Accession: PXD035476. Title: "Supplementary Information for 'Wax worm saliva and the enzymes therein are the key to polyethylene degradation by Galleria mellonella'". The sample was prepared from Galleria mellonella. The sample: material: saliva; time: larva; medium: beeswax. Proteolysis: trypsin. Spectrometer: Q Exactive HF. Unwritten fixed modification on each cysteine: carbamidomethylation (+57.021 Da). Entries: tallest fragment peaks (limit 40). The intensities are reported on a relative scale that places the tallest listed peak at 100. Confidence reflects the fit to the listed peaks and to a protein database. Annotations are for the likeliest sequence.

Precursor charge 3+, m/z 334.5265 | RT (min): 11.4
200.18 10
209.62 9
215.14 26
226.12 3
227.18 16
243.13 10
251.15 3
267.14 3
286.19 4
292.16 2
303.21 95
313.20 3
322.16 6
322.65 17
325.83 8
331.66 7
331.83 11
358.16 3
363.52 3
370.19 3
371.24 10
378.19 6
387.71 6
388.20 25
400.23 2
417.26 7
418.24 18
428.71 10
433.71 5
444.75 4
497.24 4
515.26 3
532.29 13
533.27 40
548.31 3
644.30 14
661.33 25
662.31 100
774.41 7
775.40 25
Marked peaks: y2 +KR at 303.21; y3 +N(+0.98) at 418.24; y3++ at 209.62; y4 +D at 533.27; y4++ at 267.14; y5 +E at 662.31; y5++ at 331.66; y6 +L at 775.40; y6++ at 388.20; y7++ +L at 444.75; b2 +LL at 227.18; y2-NH3 at 286.19; y3-H2O at 400.23; y4-H2O at 515.26; y5-H2O at 644.30; y5-H2O++ at 322.65; int. LE-CO at 215.14; int. LE at 243.13; int. LED at 358.16
Rank 1: LLLEDN(+0.98)KR (confidence 0.99)
Elemental formula: C43H76N12O15 | Share of listed intensity explained: 74% | Backbone bonds with an ion: 6 of 7 | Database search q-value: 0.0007 | Protein: Basic juvenile hormone-suppressible protein 1 (LOC113509921, A0A6J1WF64) | Location: 339-346 | Order taken from the database: K7-R8